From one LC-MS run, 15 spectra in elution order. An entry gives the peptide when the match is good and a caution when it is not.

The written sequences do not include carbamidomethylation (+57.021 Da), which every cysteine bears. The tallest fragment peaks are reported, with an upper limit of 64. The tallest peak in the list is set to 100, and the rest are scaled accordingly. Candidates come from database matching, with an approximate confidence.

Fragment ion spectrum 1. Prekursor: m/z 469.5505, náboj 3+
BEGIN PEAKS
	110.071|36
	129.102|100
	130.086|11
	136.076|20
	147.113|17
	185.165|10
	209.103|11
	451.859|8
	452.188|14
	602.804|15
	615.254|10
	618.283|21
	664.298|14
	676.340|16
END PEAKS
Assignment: HADQYKEQMEK
Confidence: 95%
Annotation:
- y1+, 147.11
- y5+, 664.30
- b2+, 209.10
- b4+, 452.19
- b5+, 615.25
- y1-H2O+, 129.10
- y1-NH3+, 130.09
- Imm-H, 110.07
- Imm-Y, 136.08

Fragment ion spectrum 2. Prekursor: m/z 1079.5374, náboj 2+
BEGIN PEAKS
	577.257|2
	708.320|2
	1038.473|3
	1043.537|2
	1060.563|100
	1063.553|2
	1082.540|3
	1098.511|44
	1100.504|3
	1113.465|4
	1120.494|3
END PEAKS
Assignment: SLQDASRGDPAHAGLAELGHR
Confidence: 25%
Annotation:
- y10+, 1060.56
- b11+, 1098.51
- y10-NH3+, 1043.54

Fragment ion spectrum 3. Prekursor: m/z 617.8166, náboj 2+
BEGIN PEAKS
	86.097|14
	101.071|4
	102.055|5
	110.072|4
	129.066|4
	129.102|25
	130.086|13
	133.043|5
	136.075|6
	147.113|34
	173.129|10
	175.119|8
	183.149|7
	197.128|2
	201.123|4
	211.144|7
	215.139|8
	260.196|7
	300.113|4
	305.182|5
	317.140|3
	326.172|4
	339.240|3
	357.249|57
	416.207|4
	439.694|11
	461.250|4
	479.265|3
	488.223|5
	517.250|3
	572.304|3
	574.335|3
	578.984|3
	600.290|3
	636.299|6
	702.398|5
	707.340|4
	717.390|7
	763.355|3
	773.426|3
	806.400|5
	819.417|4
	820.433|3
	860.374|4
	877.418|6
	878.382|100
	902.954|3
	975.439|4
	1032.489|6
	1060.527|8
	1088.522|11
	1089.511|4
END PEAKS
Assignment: CRVPSYDPLK
Confidence: 99%
Annotation:
- y1+, 147.11
- y2+, 260.20
- y3+, 357.25
- y7+, 819.42
- b2+, 317.14
- b3+, 416.21
- b5+, 600.29
- b6+, 763.36
- b7+, 878.38
- b7++, 439.69
- b8+, 975.44
- b8++, 488.22
- b9+, 1088.52
- y1-H2O+, 129.10
- y1-NH3+, 130.09
- y3-H2O+, 339.24
- b2-NH3+, 300.11
- b7-H2O+, 860.37
- a1+, 133.04
- a9+, 1060.53
- internal PL-CO, 183.15
- internal VP, 197.13
- internal PL, 211.14
- internal DPL, 326.17
- Imm-L/I, 86.10
- Imm-Y, 136.08
Probable second peptide in the scan: EIVHIQAGQCGNQIGTK (3+), giving y3+ 305.18, b4+ 479.27, y7+ 717.39, y8+ 877.42

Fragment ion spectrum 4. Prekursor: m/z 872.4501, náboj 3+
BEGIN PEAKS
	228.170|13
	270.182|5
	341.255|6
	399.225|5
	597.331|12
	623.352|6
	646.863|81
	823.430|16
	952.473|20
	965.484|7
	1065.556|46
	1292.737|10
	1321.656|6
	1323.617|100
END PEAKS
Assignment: MFFFHVQDLASVINTLTELFSR
Confidence: 60%
Annotation:
- y10++, 597.33
- y11+, 1292.74
- y11++, 646.86
- b11+, 1323.62

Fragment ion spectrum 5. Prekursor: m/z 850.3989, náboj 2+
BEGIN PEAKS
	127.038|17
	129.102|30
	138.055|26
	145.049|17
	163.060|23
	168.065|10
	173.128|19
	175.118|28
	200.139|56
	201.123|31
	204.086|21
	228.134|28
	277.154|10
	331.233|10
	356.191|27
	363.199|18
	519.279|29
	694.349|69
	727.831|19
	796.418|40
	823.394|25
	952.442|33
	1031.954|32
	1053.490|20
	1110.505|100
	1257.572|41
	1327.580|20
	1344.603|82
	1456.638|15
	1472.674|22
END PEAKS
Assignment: NLQSFGTEEPAYSTR
Confidence: 99%
Annotation:
- y1+, 175.12
- y3+, 363.20
- y6+, 694.35
- y7+, 823.39
- y8+, 952.44
- y9+, 1053.49
- y10+, 1110.51
- y11+, 1257.57
- y12+, 1344.60
- y13+, 1472.67
- b2+, 228.13
- b3+, 356.19
- y12-NH3+, 1327.58
- y13-H2O++, 727.83
- a2+, 200.14

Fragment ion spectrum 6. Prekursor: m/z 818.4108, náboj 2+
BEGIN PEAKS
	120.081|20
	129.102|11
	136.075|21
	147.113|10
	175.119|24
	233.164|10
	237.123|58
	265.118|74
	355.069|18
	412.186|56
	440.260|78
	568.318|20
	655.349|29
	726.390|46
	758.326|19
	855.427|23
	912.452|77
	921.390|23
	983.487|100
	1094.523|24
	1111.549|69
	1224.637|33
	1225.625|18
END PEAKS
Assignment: TYFLQAGEASGAPPAR
Confidence: 99%
Annotation:
- y1+, 175.12
- y4+, 440.26
- y6+, 568.32
- y7+, 655.35
- y8+, 726.39
- y9+, 855.43
- y10+, 912.45
- y11+, 983.49
- y12+, 1111.55
- y13+, 1224.64
- b2+, 265.12
- b3+, 412.19
- y12-NH3+, 1094.52
- a2+, 237.12
- Imm-F, 120.08
- Imm-Y, 136.08

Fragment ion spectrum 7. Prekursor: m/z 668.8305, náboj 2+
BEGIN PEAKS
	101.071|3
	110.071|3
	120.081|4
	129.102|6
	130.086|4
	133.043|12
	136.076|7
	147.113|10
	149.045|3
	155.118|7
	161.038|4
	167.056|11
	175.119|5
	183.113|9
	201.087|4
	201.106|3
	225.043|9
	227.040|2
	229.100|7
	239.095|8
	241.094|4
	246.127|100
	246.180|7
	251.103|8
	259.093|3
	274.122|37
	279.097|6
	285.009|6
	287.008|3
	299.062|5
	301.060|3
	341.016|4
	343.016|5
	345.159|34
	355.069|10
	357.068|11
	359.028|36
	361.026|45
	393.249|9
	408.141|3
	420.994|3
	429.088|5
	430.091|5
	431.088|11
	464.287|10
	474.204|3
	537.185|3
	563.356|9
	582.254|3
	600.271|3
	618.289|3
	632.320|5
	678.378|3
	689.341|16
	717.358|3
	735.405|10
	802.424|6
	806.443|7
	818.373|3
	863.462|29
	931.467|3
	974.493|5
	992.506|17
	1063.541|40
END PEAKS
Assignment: CLAEGAGDVAFVK
Confidence: 99%
Annotation:
- y1+, 147.11
- y2+, 246.18
- y3+, 393.25
- y4+, 464.29
- y5+, 563.36
- y6+, 678.38
- y7+, 735.41
- y8+, 806.44
- y9+, 863.46
- y10+, 992.51
- y11+, 1063.54
- b2+, 274.12
- b3+, 345.16
- b4+, 474.20
- y1-H2O+, 129.10
- y1-NH3+, 130.09
- y10-H2O+, 974.49
- a1+, 133.04
- a2+, 246.13
- internal AE, 201.09
- Imm-F, 120.08
Probable second peptide in the scan: DYEEIGPSICR (2+), giving y1+ 175.12, b2+ 279.10, b3+ 408.14, b4+ 537.19, y5+ 632.32, y6+ 689.34, y7+ 802.42, y8+ 931.47

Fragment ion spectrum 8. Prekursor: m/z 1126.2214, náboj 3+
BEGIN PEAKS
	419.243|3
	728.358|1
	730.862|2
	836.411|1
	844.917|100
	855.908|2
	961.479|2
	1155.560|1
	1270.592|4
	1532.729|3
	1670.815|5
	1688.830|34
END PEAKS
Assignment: AVASLPPEQM[Oxidation]FELMKQMKLCVQNSPQEAR
Confidence: 45%
Next best: AVASLPPEQMFELM[Oxidation]KQMKLCVQNSPQEAR, 15%
These differ only in where the modification sits.
Annotation (top candidate):
- b15+, 1688.83
- b15++, 844.92
- b15-H2O+, 1670.82
- b15-NH3++, 836.41

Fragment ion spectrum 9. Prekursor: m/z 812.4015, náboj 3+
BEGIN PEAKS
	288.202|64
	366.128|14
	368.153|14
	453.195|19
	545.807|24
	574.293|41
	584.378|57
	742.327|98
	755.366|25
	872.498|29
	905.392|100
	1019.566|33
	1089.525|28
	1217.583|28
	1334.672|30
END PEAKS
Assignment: QRNPMDYPVEDAFCKPQLVK
Confidence: 90%
Annotation:
- y5+, 584.38
- y7+, 872.50
- y8+, 1019.57
- y9++, 545.81
- y11+, 1334.67
- b6+, 742.33
- b7+, 905.39
- b7++, 453.20

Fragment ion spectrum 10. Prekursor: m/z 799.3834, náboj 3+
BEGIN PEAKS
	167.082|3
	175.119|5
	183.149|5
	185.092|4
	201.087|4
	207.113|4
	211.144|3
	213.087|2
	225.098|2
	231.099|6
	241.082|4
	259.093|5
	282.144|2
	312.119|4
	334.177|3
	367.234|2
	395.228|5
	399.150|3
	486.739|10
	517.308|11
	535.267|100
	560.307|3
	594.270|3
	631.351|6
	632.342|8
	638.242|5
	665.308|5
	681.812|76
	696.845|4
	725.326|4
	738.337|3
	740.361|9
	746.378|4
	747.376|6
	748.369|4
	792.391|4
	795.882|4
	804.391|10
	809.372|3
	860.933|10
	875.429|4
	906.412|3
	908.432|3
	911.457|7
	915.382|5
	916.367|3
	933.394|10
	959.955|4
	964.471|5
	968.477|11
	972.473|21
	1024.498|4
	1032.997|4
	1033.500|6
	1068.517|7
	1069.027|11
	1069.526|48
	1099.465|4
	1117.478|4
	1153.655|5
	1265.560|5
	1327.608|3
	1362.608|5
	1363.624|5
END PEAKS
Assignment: ALQNCCSVPSPLPPEDAGTGGLR
Confidence: 90%
Annotation:
- y1+, 175.12
- y7+, 631.35
- y8+, 746.38
- y9+, 875.43
- y10+, 972.47
- y10++, 486.74
- y11+, 1069.53
- y11++, 535.27
- b8+, 933.39
- b10+, 1117.48
- b12+, 1327.61
- b8-H2O+, 915.38
- b8-NH3+, 916.37
- b10-H2O+, 1099.47
- internal PS-H2O, 167.08
- internal PL-CO, 183.15
- internal PS, 185.09
- internal PL, 211.14
- internal PSP, 282.14
- internal PSPL, 395.23

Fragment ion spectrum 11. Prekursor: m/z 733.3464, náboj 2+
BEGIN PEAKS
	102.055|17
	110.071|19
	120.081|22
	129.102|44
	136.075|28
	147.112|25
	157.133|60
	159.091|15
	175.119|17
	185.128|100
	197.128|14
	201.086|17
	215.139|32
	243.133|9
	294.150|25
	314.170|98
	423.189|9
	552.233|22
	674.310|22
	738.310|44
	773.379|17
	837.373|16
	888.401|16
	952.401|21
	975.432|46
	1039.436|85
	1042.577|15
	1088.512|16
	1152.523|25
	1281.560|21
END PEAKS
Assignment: LAEISDVWEEM[Oxidation]K
Confidence: 99%
Annotation:
- y1+, 147.11
- y2+, 294.15
- y3+, 423.19
- y4+, 552.23
- y5+, 738.31
- y6+, 837.37
- y7+, 952.40
- y8+, 1039.44
- y9+, 1152.52
- y10+, 1281.56
- b2+, 185.13
- b3+, 314.17
- y1-H2O+, 129.10
- y5-CH4SO+, 674.31
- y6-CH4SO+, 773.38
- y7-CH4SO+, 888.40
- y8-CH4SO+, 975.43
- a2+, 157.13
- internal AE, 201.09
- internal EI-CO, 215.14
- internal EI, 243.13
- Imm-E, 102.06
- Imm-W, 159.09

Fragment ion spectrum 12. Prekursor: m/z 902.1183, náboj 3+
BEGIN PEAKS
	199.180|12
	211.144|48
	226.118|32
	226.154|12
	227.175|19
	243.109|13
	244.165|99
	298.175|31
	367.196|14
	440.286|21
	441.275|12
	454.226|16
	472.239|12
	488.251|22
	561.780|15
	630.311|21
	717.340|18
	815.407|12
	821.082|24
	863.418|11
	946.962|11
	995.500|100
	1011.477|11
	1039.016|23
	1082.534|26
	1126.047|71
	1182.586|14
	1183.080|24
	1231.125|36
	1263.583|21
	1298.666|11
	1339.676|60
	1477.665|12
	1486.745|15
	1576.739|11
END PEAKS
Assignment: GSVPLSSSPPATHFPDETEITNPVPK
Confidence: 90%
Annotation:
- y2+, 244.17
- y4+, 440.29
- y12+, 1339.68
- y13+, 1486.75
- y17++, 946.96
- y18++, 995.50
- y19++, 1039.02
- y20++, 1082.53
- y21++, 1126.05
- y22++, 1182.59
- y23++, 1231.13
- y23+++, 821.08
- y2-H2O+, 226.15
- b3-H2O+, 226.12
- internal PL, 211.14
- internal PLS, 298.18
- internal PPAT, 367.20
- internal PLSSS, 472.24
- y22++ iso1, 1183.08

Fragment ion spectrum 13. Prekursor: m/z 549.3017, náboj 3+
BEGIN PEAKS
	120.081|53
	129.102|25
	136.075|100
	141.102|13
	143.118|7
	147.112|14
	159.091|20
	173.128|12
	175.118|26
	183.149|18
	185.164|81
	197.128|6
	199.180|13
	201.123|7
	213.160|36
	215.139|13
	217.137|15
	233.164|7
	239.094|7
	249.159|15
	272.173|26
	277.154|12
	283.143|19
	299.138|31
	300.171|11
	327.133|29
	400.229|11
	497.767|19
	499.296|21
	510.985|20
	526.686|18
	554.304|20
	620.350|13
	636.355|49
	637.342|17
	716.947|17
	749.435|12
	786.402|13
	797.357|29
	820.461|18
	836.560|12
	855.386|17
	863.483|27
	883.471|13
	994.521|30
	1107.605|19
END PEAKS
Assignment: IVYYLMNIHVQPR
Confidence: 99%
Annotation:
- y1+, 175.12
- y2+, 272.17
- y3+, 400.23
- y4+, 499.30
- y5+, 636.36
- y6+, 749.44
- y7+, 863.48
- y8+, 994.52
- y8++, 497.77
- y9+, 1107.61
- y9++, 554.30
- b2+, 213.16
- a2+, 185.16
- internal YL-CO, 249.16
- internal YL, 277.15
- internal YY-CO, 299.14
- internal YY, 327.13
- Imm-Y, 136.08

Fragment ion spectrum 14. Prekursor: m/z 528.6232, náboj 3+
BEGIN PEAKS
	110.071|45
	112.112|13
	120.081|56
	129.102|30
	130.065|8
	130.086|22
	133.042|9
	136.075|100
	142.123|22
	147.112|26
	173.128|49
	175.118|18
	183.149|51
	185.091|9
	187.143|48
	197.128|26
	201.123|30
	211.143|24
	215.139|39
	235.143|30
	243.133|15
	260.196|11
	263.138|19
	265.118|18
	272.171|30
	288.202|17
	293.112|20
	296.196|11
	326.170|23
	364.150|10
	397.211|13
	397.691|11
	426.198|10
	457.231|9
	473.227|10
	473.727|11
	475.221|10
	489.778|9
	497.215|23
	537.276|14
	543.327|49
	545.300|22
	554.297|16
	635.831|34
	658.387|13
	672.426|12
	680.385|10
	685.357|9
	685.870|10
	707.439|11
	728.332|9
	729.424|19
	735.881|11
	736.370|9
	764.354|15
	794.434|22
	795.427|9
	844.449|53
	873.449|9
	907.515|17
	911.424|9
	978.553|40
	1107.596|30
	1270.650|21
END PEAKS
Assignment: ITVYEALNHPWLK
Confidence: 99%
Annotation:
- y1+, 147.11
- y2+, 260.20
- y4+, 543.33
- y4++, 272.17
- y5+, 680.39
- y6+, 794.43
- y7+, 907.52
- y8+, 978.55
- y8++, 489.78
- y9+, 1107.60
- y9++, 554.30
- y10+, 1270.65
- y10++, 635.83
- y11++, 685.36
- y12++, 735.88
- b2+, 215.14
- y1-H2O+, 129.10
- y1-NH3+, 130.09
- y9-H2O++, 545.30
- b2-H2O+, 197.13
- b3-H2O+, 296.20
- a2+, 187.14
- internal TV-CO, 173.13
- internal TV, 201.12
- internal VY-CO, 235.14
- internal VY, 263.14
- internal YE-CO, 265.12
- internal YE, 293.11
- internal YEA, 364.15
- Imm-H, 110.07
- Imm-Y, 136.08

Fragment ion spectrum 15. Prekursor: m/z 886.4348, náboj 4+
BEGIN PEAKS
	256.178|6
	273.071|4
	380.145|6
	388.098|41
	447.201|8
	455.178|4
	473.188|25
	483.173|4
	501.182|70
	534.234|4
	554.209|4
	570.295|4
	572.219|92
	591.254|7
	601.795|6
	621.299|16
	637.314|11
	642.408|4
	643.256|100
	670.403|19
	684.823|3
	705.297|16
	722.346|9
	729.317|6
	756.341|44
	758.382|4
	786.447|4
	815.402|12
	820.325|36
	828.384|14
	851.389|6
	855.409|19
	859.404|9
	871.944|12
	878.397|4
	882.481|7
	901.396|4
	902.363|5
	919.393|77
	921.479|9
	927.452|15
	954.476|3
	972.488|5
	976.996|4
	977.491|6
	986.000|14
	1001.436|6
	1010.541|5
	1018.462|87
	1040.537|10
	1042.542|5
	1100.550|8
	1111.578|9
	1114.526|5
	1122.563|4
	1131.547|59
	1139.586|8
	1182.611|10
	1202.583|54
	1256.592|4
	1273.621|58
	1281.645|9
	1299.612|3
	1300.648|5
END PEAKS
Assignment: VRPLGFPDQECCIEVINNTTVQLHTPEGYR
Confidence: 99%
Annotation:
- y5+, 621.30
- y6+, 722.35
- y7+, 859.40
- y8+, 972.49
- y9+, 1100.55
- y13++, 758.38
- y14++, 815.40
- y15++, 871.94
- y16++, 921.48
- y17++, 986.00
- y18++, 1042.54
- y19++, 1122.56
- y20++, 1202.58
- b2+, 256.18
- b6+, 670.40
- b8+, 882.48
- b9+, 1010.54
- b10+, 1139.59
- b10++, 570.30
- b11+, 1299.61
- b14++, 851.39
- y8-H2O+, 954.48
- y17-H2O++, 977.00
- y17-NH3++, 977.49
- a6+, 642.41

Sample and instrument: The specimen is from Homo sapiens. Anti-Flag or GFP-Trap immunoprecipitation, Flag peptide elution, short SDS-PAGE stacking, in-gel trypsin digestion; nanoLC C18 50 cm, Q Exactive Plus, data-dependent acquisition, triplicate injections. The sample: strain: MiaPaCa-2; material: cell lysate immunoprecipitate; genotype: Flag-NUPR1 overexpression; treatment: glucose starvation; time: 24 h; extract: anti-Flag immunoprecipitation. Protein digestion was performed with trypsin. Recorded with HCD fragmentation (instrument: Q Exactive Plus).